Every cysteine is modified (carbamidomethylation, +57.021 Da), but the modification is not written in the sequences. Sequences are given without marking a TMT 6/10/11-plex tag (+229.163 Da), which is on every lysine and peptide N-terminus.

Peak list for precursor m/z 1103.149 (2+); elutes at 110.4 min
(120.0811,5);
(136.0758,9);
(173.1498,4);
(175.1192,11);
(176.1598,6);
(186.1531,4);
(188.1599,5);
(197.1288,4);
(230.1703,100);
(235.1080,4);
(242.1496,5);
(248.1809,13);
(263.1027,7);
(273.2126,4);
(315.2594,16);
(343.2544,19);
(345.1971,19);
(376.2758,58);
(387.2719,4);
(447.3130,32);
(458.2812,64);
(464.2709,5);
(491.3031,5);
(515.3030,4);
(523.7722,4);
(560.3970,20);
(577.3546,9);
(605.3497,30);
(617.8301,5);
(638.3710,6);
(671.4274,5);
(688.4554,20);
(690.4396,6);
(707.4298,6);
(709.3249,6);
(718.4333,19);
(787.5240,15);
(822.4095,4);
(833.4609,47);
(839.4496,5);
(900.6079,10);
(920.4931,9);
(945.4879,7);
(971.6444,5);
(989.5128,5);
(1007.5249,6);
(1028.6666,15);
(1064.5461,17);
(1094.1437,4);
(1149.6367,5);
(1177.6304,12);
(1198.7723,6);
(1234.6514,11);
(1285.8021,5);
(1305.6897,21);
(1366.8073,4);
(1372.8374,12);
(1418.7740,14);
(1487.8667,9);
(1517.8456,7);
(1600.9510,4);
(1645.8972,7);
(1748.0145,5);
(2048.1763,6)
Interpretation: IDFIDSSGLGALVQLAK [0.99]
Modified residues: only the fixed ones; Monoisotopic mass: 2204.2822 Da; Backbone bonds with an ion: 16 of 16; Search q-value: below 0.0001; Protein: Anti-sigma factor antagonist (Synpcc7942_2121, Q31LB8); Species: Synechococcus elongatus; Residues the ladder does not order: none
Identified fragments: 376.2758 -> y1 | 447.3130 -> y2 | 560.3970 -> y3 | 688.4554 -> y4 | 787.5240 -> y5 | 900.6079 -> y6 | 971.6444 -> y7 | 1028.6666 -> y8 | 1198.7723 -> y10 | 1285.8021 -> y11 | 1372.8374 -> y12 | 1487.8667 -> y13 | 1600.9510 -> y14 | 1748.0145 -> y15 | 343.2544 -> b1 | 458.2812 -> b2 | 605.3497 -> b3 | 718.4333 -> b4 | 833.4609 -> b5 | 920.4931 -> b6 | 1007.5249 -> b7 | 1064.5461 -> b8 | 1177.6304 -> b9 | 1234.6514 -> b10 | 1305.6897 -> b11 | 1418.7740 -> b12 | 1517.8456 -> b13 | 1645.8972 -> b14 | 671.4274 -> y4-NH3 | 989.5128 -> b7-H2O | 315.2594 -> a1 | 577.3546 -> a3 | 690.4396 -> a4 | 1149.6367 -> a9 | 1094.1437 -> prec-H2O++ | 235.1080 -> int. DF-CO | 242.1496 -> int. QL | 263.1027 -> int. DF | 120.0811 -> F immonium | 230.1703 -> intact tag

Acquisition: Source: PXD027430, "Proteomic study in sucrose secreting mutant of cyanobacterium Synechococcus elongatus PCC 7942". Taxon: Synechococcus elongatus PCC 7942 = FACHB-805. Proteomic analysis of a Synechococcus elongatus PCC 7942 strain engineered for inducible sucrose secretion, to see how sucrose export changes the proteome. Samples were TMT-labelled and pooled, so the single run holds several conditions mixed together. Sample conditions: strain: PCC 7942. Proteolysis: trypsin. Note that the instrument was Q Exactive HF.